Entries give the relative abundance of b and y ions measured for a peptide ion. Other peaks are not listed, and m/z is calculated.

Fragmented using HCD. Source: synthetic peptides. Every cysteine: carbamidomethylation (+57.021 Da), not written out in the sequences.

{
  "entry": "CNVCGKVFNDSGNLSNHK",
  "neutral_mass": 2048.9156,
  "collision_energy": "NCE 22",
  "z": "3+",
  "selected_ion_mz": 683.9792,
  "MZ": [275.081, 374.149, 428.717, 485.247, 540.242, 543.252, 597.755, 641.271, 758.879, 783.345, 818.365, 838.894, 856.427, 888.428, 945.450, 971.454, 1085.497],
  "I": [295, 204, 96, 48, 49, 91, 180, 67, 234, 83, 58, 999, 96, 649, 53, 72, 67],
  "ion": ["b2", "b3", "y8^2", "y4", "b9^2", "y10^2", "b10^2", "b11^2", "y14^2", "b14^2", "b7", "y15^2", "y8", "y16^2", "y17^2", "y9", "y10"]
}

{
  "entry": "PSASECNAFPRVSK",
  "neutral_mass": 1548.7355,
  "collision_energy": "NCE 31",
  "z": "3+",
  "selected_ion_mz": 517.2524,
  "MZ": [147.113, 185.092, 234.145, 256.129, 293.687, 333.213, 343.161, 367.221, 402.740, 459.761, 472.204, 489.314, 539.777, 586.367, 604.298, 609.272, 632.234, 647.814, 658.806, 683.333, 726.849, 733.436, 746.277, 804.473, 817.315, 918.516, 1078.546, 1207.589, 1294.621],
  "I": [67, 152, 58, 51, 74, 15, 43, 63, 32, 23, 121, 28, 128, 999, 55, 27, 79, 240, 15, 309, 621, 345, 128, 149, 123, 88, 56, 11, 13],
  "ion": ["y1", "b2", "y2", "b3", "y5^2", "y3", "b4", "y6^2", "y7^2", "y8^2", "b5", "y4", "y9^2", "y5", "y10^2", "b11^2", "b6", "y11^2", "b12^2", "y12^2", "y13^2", "y6", "b7", "y7", "b8", "y8", "y9", "y10", "y11"]
}

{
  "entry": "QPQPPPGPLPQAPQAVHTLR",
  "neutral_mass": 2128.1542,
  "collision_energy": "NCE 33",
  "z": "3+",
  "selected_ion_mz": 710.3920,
  "MZ": [175.119, 226.119, 263.658, 389.251, 412.741, 451.230, 461.267, 526.310, 548.283, 609.341, 625.378, 696.415, 702.357, 791.447, 824.474, 839.973, 912.494, 921.526, 992.564, 1208.642, 1217.675],
  "I": [279, 900, 61, 57, 56, 412, 492, 165, 172, 246, 122, 216, 311, 171, 180, 797, 462, 999, 250, 134, 300],
  "ion": ["y1", "b2", "y4^2", "y3", "y7^2", "b4", "y8^2", "y4", "b5", "y11^2", "y5", "y6", "b7", "y15^2", "y7", "y16^2", "b9", "y8", "y9", "b12", "y11"]
}

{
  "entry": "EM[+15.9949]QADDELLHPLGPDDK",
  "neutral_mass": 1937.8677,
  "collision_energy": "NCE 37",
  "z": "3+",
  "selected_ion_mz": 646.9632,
  "MZ": [147.113, 189.087, 262.140, 277.085, 371.193, 377.167, 405.144, 439.722, 474.219, 496.264, 531.241, 644.325, 674.841, 732.354, 741.378, 767.873, 878.437, 991.521, 1104.605, 1233.647],
  "I": [295, 41, 418, 87, 55, 41, 20, 55, 175, 16, 569, 183, 32, 71, 999, 21, 143, 138, 32, 19],
  "ion": ["y1", "y3^2", "y2", "b2", "y7^2", "y3", "b3", "y8^2", "y4", "y9^2", "y5", "y6", "y12^2", "y13^2", "y7", "y14^2", "y8", "y9", "y10", "y11"]
}

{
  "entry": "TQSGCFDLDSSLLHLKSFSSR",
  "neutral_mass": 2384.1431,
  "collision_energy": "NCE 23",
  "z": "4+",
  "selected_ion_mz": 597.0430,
  "MZ": [230.114, 317.146, 349.183, 356.193, 374.167, 396.568, 412.735, 425.579, 454.589, 481.264, 492.932, 496.251, 530.626, 534.198, 537.806, 568.969, 583.283, 594.348, 617.992, 637.864, 671.335, 681.266, 681.380, 690.342, 708.674, 711.378, 719.353, 738.894, 762.039, 795.436, 796.293, 824.462, 852.949, 926.484, 961.521, 1024.404],
  "I": [330, 50, 12, 7, 12, 9, 15, 15, 93, 46, 92, 10, 103, 189, 90, 49, 43, 124, 31, 225, 82, 48, 586, 75, 6, 10, 785, 999, 15, 279, 370, 11, 164, 101, 13, 27],
  "ion": ["b2", "b3", "y3", "y6^2", "b4", "y10^3", "y7^2", "y11^3", "y12^3", "y8^2", "y13^3", "y4", "y14^3", "b5", "y9^2", "y15^3", "y5", "y10^2", "y16^3", "y11^2", "y17^3", "b6", "y12^2", "y18^3", "b19^3", "y6", "y19^3", "y13^2", "y20^3", "y14^2", "b7", "y7", "y15^2", "y16^2", "y8", "b9"]
}

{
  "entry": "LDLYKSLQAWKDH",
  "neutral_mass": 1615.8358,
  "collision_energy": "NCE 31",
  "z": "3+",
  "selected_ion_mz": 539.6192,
  "MZ": [156.077, 200.103, 229.118, 271.104, 293.143, 328.661, 342.202, 392.690, 399.199, 449.233, 481.271, 492.749, 505.266, 556.796, 585.278, 633.361, 638.328, 656.315, 694.870, 720.393, 731.390, 752.383, 784.374, 833.477, 897.458, 961.535, 984.490, 1032.572, 1112.585, 1275.648],
  "I": [366, 5, 522, 282, 41, 74, 108, 34, 202, 15, 14, 78, 24, 448, 230, 15, 643, 345, 762, 66, 23, 999, 91, 37, 68, 18, 244, 19, 66, 14],
  "ion": ["y1", "y3^2", "b2", "y2", "y4^2", "y5^2", "b3", "y6^2", "y3", "y7^2", "b8^2", "y8^2", "b4", "y9^2", "y4", "b5", "y10^2", "y5", "y11^2", "b6", "b12^2", "y12^2", "y6", "b7", "y7", "b8", "y8", "b9", "y9", "y10"]
}

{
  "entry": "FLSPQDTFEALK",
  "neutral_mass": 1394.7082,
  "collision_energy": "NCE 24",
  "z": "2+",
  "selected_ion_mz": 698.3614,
  "MZ": [147.113, 260.197, 261.160, 331.234, 348.192, 445.245, 460.277, 476.243, 524.769, 568.285, 573.303, 607.345, 624.827, 688.330, 708.393, 823.420, 936.446, 951.478, 1048.531, 1065.489, 1135.563, 1248.647, 1249.610],
  "I": [46, 22, 456, 29, 292, 4, 19, 31, 999, 939, 10, 23, 20, 7, 42, 67, 2, 48, 427, 4, 435, 10, 12],
  "ion": ["y1", "y2", "b2", "y3", "b3", "b4", "y4", "y8^2", "y9^2", "y10^2", "b5", "y5", "y11^2", "b6", "y6", "y7", "b8", "y8", "y9", "b9", "y10", "y11", "b11"]
}

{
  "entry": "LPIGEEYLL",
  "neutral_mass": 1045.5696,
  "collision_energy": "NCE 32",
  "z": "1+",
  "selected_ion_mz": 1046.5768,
  "MZ": [211.144, 245.186, 324.228, 381.250, 408.249, 510.292, 639.335, 802.398, 915.482, 933.493],
  "I": [999, 102, 151, 307, 74, 451, 714, 697, 166, 195],
  "ion": ["b2", "y2", "b3", "b4", "y3", "b5", "b6", "b7", "b8", "y8"]
}

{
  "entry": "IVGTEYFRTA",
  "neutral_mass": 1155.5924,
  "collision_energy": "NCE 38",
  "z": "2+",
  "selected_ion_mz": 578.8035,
  "MZ": [191.103, 213.160, 270.181, 347.204, 371.229, 494.272, 522.261, 657.336, 786.378, 810.403, 887.426, 944.447, 966.504, 1043.516],
  "I": [17, 188, 41, 60, 6, 108, 5, 259, 143, 5, 75, 999, 3, 174],
  "ion": ["y2", "b2", "b3", "y3", "b4", "y4", "y9^2", "y5", "y6", "b7", "y7", "y8", "b8", "y9"]
}

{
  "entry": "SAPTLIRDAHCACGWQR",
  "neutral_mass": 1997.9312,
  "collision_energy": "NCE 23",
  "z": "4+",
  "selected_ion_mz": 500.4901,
  "MZ": [159.076, 175.119, 303.178, 353.658, 469.192, 489.257, 504.234, 510.566, 546.278, 548.261, 573.240, 581.944, 608.947, 614.295, 637.974, 706.309, 765.346, 777.346, 821.888, 872.412, 937.377],
  "I": [123, 11, 4, 4, 16, 5, 5, 6, 16, 18, 42, 43, 16, 999, 16, 31, 5, 11, 17, 15, 14],
  "ion": ["b2", "y1", "y2", "y5^2", "y7^2", "y3", "b14^3", "y12^3", "y4", "y13^3", "y9^2", "y14^3", "b16^3", "y15^3", "y16^3", "y5", "y12^2", "y6", "y13^2", "y14^2", "y7"]
}

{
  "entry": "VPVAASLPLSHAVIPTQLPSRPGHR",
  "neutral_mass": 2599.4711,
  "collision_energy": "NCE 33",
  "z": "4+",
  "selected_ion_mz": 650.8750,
  "MZ": [175.119, 197.128, 296.197, 367.234, 438.271, 466.252, 536.811, 555.981, 572.330, 584.992, 623.344, 655.038, 679.886, 692.732, 721.743, 729.420, 745.422, 764.939, 769.101, 802.124, 833.468, 834.475, 876.984, 933.526, 982.053],
  "I": [338, 744, 110, 108, 41, 69, 45, 166, 128, 125, 581, 906, 302, 143, 232, 529, 492, 542, 999, 271, 232, 151, 200, 112, 778],
  "ion": ["y1", "b2", "b3", "b4", "b5", "y4", "b11^2", "y15^3", "b12^2", "y16^3", "y11^2", "y18^3", "y12^2", "y19^3", "y20^3", "y13^2", "y21^3", "y14^2", "y22^3", "y23^3", "y15^2", "y24^3", "y16^2", "y17^2", "y18^2"]
}

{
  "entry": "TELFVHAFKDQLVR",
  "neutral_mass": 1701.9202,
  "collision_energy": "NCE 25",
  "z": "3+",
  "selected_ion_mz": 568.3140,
  "MZ": [175.119, 231.098, 344.182, 488.782, 515.330, 557.312, 594.806, 606.846, 630.357, 680.380, 736.922, 758.452, 801.444, 905.520, 976.557],
  "I": [44, 356, 74, 26, 15, 157, 17, 175, 47, 428, 999, 19, 96, 16, 25],
  "ion": ["y1", "b2", "b3", "y8^2", "y4", "y9^2", "b10^2", "y10^2", "y5", "y11^2", "y12^2", "y6", "y13^2", "y7", "y8"]
}

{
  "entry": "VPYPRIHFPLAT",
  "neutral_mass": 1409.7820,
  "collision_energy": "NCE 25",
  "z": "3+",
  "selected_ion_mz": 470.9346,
  "MZ": [120.066, 191.103, 197.128, 360.192, 401.239, 432.248, 505.782, 526.306, 548.308, 554.309, 607.838, 610.851, 646.369, 656.364, 726.430, 863.489, 1010.557, 1051.605],
  "I": [580, 179, 55, 24, 56, 361, 594, 22, 78, 323, 68, 999, 755, 448, 5, 64, 162, 14],
  "ion": ["y1", "y2", "b2", "b3", "y4", "b7^2", "b8^2", "y9^2", "y5", "b9^2", "y10^2", "b10^2", "b11^2", "y11^2", "b6", "b7", "b8", "y9"]
}